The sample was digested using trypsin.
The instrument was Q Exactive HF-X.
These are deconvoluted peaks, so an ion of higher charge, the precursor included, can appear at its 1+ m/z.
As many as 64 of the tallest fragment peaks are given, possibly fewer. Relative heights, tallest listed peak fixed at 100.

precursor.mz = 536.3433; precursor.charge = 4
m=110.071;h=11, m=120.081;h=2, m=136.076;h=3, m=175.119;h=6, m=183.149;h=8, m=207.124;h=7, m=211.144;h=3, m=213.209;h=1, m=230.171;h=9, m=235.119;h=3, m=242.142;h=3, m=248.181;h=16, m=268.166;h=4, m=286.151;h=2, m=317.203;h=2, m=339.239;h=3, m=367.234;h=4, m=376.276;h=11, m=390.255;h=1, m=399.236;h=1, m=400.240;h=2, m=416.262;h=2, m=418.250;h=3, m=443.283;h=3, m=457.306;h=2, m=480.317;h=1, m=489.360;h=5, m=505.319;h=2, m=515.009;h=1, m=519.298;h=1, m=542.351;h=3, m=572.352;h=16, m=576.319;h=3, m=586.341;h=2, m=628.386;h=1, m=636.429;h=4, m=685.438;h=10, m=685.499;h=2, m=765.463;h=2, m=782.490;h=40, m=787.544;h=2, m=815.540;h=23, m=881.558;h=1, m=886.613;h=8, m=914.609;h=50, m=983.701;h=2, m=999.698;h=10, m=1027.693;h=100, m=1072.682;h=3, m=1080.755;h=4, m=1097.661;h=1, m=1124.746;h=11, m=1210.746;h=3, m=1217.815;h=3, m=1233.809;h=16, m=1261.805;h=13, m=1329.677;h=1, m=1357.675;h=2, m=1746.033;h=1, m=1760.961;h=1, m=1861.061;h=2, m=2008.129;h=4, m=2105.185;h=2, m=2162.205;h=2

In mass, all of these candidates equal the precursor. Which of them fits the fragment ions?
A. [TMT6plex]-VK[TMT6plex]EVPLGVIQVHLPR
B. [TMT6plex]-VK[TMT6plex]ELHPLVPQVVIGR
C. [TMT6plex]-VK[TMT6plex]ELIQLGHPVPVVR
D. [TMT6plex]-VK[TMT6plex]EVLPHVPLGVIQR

D
b and y ions matched: 5 for A, 3 for B, 3 for C and 12 for D.

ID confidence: secure
Peaks accounted for:
175.119 → y1
416.262 → y3
572.352 → y5
685.438 → y6
782.490 → y7
881.558 → y8
443.283 → y12+++
815.540 → b3
914.609 → b4
1027.693 → b5
1124.746 → b6
1261.805 → b7
286.151 → y2-NH3
399.236 → y3-NH3
765.463 → y7-NH3
787.544 → a3
886.613 → a4
999.698 → a5
1233.809 → a7
183.149 → LP-CO internal
207.124 → PH-CO internal
211.144 → LP internal
235.119 → PH internal
268.166 → PLG internal
367.234 → VPLG internal
480.317 → PLGVI internal
110.071 → Imm-H
230.171 → whole tag